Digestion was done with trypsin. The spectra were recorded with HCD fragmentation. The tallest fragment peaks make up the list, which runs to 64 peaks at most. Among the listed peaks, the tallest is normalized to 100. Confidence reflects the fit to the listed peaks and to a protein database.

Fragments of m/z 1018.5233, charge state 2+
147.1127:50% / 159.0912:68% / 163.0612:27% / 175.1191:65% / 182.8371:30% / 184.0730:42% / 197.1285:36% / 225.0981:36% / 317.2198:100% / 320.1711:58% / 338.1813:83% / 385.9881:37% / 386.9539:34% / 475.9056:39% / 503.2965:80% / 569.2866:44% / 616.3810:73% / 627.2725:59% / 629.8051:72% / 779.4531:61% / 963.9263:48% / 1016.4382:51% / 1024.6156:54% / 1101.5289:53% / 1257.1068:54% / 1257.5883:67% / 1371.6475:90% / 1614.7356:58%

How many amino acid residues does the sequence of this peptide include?
The peptide is 17 residues long.

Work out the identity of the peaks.
m/z 147.1127: y1
m/z 317.2198: y3
m/z 503.2965: y4
m/z 616.3810: y5
m/z 779.4531: y6
m/z 338.1813: b3
m/z 627.2725: b6
m/z 1016.4382: b9
m/z 1257.5883: b11
m/z 320.1711: b3-18
m/z 225.0981: int(HS)
m/z 159.0912: immonium W

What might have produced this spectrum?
{"VTHSSDNFQQLYLWAVK": "99%"}

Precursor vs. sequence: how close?
The expected m/z is 1018.5154, making the error +7.7 ppm.

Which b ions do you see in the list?
b3, b6, b9 and b11.